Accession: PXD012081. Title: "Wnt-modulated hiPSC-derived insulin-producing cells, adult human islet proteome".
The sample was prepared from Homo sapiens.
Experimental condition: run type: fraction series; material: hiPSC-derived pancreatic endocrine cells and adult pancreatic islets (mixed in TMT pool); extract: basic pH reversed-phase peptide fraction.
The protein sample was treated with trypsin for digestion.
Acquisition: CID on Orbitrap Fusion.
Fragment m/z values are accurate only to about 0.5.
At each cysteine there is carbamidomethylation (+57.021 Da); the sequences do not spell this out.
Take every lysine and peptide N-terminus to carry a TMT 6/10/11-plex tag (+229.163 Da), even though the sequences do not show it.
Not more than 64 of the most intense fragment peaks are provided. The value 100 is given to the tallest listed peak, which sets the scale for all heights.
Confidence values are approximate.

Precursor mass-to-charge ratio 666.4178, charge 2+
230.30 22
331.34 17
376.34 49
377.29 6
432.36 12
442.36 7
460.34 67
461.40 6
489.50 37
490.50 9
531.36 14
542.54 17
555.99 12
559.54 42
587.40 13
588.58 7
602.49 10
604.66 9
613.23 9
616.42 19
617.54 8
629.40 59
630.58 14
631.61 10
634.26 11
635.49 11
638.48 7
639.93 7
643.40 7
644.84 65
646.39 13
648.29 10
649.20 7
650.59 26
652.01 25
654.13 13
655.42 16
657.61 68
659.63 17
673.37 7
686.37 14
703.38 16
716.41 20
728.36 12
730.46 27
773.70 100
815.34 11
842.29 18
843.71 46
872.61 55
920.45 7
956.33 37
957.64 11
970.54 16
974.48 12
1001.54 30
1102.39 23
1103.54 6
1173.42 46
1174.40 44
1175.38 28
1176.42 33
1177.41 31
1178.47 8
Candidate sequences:
1) TEVGGGILK - near certain
Modifications: only the fixed ones
Formula: C54[13C]8H108N12[15N]2O17
Calculated monoisotopic mass: 1330.8226 Da
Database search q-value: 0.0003
From protein: Transmembrane protein 51 (TMEM51, Q9NW97)
Location: 51-59
Observed mass: 1330.821 Da
Order not shown by the fragments: none
Explained peaks: b(1) = 331.34, y(1) = 376.34, y(1) isotope = 377.29, a(2) = 432.36, b(2)-H2O = 442.36, b(2) = 460.34, b(2) isotope = 461.40, y(2) = 489.50, y(2) isotope = 490.50, a(3) = 531.36, b(3) = 559.54, y(3) = 602.49, b(4) = 616.42, b(4) isotope = 617.54, b(5)-H2O = 655.42, prec-H2O++ = 657.61, y(4) = 659.63, b(5) = 673.37, y(5) = 716.41, b(6) = 730.46, y(6) = 773.70, b(7) = 843.71, y(7) = 872.61, y(8) = 1001.54